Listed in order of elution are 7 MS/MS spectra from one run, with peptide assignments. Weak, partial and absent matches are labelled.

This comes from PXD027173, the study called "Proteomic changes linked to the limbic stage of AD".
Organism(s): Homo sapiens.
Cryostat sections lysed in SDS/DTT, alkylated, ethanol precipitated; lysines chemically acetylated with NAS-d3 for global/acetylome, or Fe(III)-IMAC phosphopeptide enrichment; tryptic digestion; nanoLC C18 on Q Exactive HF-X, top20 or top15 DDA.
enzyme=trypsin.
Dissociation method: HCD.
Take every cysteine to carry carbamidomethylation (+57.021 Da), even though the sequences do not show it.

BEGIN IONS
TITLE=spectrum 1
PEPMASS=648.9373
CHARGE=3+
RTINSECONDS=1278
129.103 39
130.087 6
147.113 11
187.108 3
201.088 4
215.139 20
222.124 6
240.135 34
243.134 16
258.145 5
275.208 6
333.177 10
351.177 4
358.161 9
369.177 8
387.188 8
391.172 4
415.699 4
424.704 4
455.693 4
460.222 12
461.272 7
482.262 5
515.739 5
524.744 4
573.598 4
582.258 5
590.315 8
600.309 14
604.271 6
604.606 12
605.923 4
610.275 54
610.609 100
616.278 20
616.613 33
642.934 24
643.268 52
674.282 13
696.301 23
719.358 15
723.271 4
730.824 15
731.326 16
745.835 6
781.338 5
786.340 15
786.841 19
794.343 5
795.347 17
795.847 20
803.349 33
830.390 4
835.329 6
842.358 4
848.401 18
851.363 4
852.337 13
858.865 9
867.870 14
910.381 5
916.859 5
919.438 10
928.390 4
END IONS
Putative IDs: {"EKEIS(+79.97)DDEAEEEKGEK": "confident"}
Fragment ions: y1-H2O at 129.103, y1-NH3 at 130.087, y1 at 147.113, int EA at 201.088, int EI-CO at 215.139, b2-H2O at 240.135, int EI at 243.134, b2 at 258.145, y3 at 333.177, y6-H2O(2+) at 351.177, b3-H2O at 369.177, b3 at 387.188, y7-H2O(2+) at 415.699, y7(2+) at 424.704, y8(2+) at 460.222, y4 at 461.272, b4-H2O at 482.262, y9-H2O(2+) at 515.739, y9(2+) at 524.744, y10(2+) at 582.258, y5 at 590.315, y15(3+) at 605.923, precursor-H3PO4(3+) at 616.278, precursor-H3PO4(3+)+i at 616.613, precursor-H2O(3+) at 642.934, precursor-NH3(3+) at 643.268, y12-H3PO4(2+) at 674.282, y6 at 719.358, y12(2+) at 723.271, y13-H3PO4(2+) at 730.824, y13-H3PO4(2+)+i at 731.326, b14-H3PO4(2+) at 786.340, b14-H3PO4(2+)+i at 786.841, y14-H3PO4(2+) at 795.347, y14-H3PO4(2+)+i at 795.847, y7-H2O at 830.390, b14(2+) at 835.329, y7 at 848.401, y8 at 919.438, b8-H3PO4 at 928.390

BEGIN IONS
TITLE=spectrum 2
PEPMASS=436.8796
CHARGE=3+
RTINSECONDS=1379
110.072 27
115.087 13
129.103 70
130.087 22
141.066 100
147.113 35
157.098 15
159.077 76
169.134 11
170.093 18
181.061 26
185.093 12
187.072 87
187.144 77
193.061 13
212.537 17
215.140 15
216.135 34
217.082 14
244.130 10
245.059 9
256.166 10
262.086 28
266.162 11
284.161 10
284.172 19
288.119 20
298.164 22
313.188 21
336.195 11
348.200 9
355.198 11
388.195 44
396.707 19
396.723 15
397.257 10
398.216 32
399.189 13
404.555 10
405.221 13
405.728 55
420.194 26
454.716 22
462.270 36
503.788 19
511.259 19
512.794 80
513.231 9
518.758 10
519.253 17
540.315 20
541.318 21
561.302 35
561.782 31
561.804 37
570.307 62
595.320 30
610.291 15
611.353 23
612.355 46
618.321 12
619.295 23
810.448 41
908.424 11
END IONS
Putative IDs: {"ADTISKS(+79.97)ELHK": "fairly confident"}
Fragment ions: imm(H) at 110.072, y1-H2O at 129.103, y1-NH3 at 130.087, y1 at 147.113, a2 at 159.077, b2 at 187.072, int TI-CO at 187.144, int TI at 215.140, int SK at 216.135, int DT at 217.082, y2-H2O at 266.162, y2 at 284.172, b3 at 288.119, y5-H3PO4(2+) at 298.164, y3 at 397.257, y7-H3PO4(2+) at 405.728, y7(2+) at 454.716, y8-H3PO4(2+) at 462.270, y8(2+) at 511.259, y9-H3PO4(2+) at 512.794, b9(2+) at 513.231, y9(2+) at 561.782, y10-H3PO4(2+) at 570.307, y5-H3PO4 at 595.320, y10-H2O(2+) at 610.291, y10(2+) at 619.295, y7-H3PO4 at 810.448, y7 at 908.424

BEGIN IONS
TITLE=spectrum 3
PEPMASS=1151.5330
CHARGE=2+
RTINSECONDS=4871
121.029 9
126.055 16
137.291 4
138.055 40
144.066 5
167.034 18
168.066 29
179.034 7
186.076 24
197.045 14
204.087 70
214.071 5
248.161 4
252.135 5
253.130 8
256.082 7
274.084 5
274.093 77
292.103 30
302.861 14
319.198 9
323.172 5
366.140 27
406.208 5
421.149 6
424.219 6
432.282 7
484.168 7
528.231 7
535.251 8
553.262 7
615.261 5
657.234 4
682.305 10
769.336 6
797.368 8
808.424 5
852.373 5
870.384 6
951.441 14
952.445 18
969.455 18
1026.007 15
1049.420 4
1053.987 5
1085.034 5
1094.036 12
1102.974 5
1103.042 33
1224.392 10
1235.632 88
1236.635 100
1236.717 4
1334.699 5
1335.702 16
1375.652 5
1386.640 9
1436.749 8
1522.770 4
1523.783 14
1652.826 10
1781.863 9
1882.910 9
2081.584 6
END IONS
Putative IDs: {"AT(+79.97)PATEESTVPTTQSSAMLATK": "fairly confident"}
Fragment ions: y2 at 248.161, b3-H3PO4 at 252.135, y3 at 319.198, b4-H3PO4 at 323.172, b4 at 421.149, b5-H3PO4 at 424.219, y4 at 432.282, int PATEE at 528.231, b6-H3PO4 at 553.262, int PATEES at 615.261, b7-H3PO4 at 682.305, b8-H3PO4 at 769.336, y8 at 808.424, b9-H3PO4 at 870.384, b10-H3PO4 at 969.455, b10-H2O at 1049.420, y12 at 1235.632, y12+i at 1236.635, y13 at 1334.699, y15 at 1522.770

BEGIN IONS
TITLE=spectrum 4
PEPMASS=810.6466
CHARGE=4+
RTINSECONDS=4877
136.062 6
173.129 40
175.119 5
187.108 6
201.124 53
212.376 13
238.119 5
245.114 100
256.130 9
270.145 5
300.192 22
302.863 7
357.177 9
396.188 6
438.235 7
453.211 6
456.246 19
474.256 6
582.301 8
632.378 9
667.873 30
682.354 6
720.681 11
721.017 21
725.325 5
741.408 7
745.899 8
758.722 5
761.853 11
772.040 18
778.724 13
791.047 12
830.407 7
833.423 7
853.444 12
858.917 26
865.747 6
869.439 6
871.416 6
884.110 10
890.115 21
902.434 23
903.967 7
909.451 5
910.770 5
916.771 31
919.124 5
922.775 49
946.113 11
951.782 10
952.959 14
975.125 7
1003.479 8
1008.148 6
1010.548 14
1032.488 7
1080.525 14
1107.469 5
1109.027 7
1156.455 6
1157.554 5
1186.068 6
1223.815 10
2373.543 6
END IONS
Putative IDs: {"TVVSSPGPGSGPGPGTTSGASS(+79.97)PARPATPLVPCR": "leaning", "TVVSSPGPGSGPGPGTTSGAS(+79.97)SPARPATPLVPCR": "doubtful"}
The site of the modification is ambiguous.
Fragment ions for the leading candidate: a2 at 173.129, y1 at 175.119, int VS at 187.108, b2 at 201.124, int PGT-H2O at 238.119, int PGT at 256.130, int PAT at 270.145, b3 at 300.192, int PGTT at 357.177, int PGPGS at 396.188, int PGPGSG at 453.211, b5-H2O at 456.246, b5 at 474.256, y12(2+) at 667.873, y21(3+) at 720.681, y21(3+)+i at 721.017, y6 at 741.408, y14-H3PO4(2+) at 745.899, y23(3+) at 772.040, y24(3+) at 791.047, y15(2+) at 830.407, y17-H3PO4(2+) at 853.444, y16(2+) at 858.917, b10 at 869.439, y27(3+) at 871.416, y17(2+) at 902.434, y18-H3PO4(2+) at 903.967, y29(3+) at 922.775, y30(3+) at 951.782, y18(2+) at 952.959, y19(2+) at 1003.479, y9 at 1010.548, b13 at 1080.525, y22(2+) at 1109.027, y23(2+) at 1157.554, y24(2+) at 1186.068

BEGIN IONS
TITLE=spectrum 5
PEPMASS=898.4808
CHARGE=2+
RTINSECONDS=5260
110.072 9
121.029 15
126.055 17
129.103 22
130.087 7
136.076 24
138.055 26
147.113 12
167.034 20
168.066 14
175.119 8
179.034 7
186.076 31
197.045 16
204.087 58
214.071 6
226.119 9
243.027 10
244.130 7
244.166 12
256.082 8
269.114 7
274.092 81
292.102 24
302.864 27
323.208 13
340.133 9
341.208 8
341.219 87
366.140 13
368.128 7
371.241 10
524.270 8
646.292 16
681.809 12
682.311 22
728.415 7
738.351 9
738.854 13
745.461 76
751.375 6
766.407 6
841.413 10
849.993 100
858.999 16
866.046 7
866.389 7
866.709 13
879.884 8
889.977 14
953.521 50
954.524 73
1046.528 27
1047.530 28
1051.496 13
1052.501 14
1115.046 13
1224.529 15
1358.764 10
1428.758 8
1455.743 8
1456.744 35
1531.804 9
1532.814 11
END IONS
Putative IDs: {"LTRPFPTGT(+79.97)PPPLPPK": "leaning", "LTRPFPT(+79.97)GTPPPLPPK": "doubtful"}
The site of the modification is ambiguous.
Fragment ions for the leading candidate: y1-H2O at 129.103, y1-NH3 at 130.087, y1 at 147.113, y2 at 244.166, y3-H2O at 323.208, y3 at 341.219, b3 at 371.241, y7 at 745.461, b9-H3PO4 at 953.521, b9 at 1051.496, b9+i at 1052.501, b13 at 1455.743

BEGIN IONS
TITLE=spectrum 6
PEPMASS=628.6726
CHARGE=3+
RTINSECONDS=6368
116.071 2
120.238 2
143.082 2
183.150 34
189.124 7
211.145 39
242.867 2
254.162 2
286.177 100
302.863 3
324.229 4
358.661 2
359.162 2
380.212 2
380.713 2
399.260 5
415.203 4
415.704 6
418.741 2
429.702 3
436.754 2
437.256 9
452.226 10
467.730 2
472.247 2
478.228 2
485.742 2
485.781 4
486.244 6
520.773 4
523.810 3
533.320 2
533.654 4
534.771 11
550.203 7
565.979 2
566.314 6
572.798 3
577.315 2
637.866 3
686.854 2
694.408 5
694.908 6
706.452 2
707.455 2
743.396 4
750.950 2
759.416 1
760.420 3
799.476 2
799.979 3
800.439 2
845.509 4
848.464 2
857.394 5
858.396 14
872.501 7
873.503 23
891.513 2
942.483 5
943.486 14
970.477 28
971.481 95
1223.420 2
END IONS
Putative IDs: {"STPLLVEPLPES(+79.97)PLRR": "fairly confident"}
Fragment ions: y7-H3PO4(2+) at 418.741, y7(2+) at 467.730, y9-H3PO4(2+) at 523.810, y14(3+) at 565.979, y9(2+) at 572.798, y11-H3PO4(2+) at 637.866, y11(2+) at 686.854, y12-H3PO4(2+) at 694.408, y12-H3PO4(2+)+i at 694.908, y12(2+) at 743.396, y13-H3PO4(2+) at 750.950, y14-H3PO4(2+) at 799.476, y14-H3PO4(2+)+i at 799.979, y14(2+) at 848.464

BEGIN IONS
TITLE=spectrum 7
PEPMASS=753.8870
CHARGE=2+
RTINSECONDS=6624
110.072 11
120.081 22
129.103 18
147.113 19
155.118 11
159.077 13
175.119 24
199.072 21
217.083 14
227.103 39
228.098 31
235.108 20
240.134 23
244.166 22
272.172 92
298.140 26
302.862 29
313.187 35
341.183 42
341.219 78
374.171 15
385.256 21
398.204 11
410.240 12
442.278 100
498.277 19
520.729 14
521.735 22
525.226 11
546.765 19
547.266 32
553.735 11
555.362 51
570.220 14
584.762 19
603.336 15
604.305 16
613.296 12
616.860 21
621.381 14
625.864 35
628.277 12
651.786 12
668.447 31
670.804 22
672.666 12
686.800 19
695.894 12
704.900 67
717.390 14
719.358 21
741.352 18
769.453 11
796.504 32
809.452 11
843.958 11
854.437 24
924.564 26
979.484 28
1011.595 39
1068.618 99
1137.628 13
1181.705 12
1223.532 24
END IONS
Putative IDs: {"SAS(+79.97)LGSQQLLGLPR": "fairly confident"}
Fragment ions: b2 at 159.077, y1 at 175.119, b3-H3PO4 at 228.098, y2 at 272.172, b4-H3PO4 at 341.183, y3 at 385.256, b5-H3PO4 at 398.204, y4 at 442.278, y5 at 555.362, b7-H3PO4 at 613.296, y12-H3PO4(2+) at 625.864, y6 at 668.447, precursor-H3PO4(2+) at 704.900, b8-H3PO4 at 741.352, y7 at 796.504, b9-H3PO4 at 854.437, y8 at 924.564, y9 at 1011.595, y10 at 1068.618, b12-H3PO4 at 1137.628, y11 at 1181.705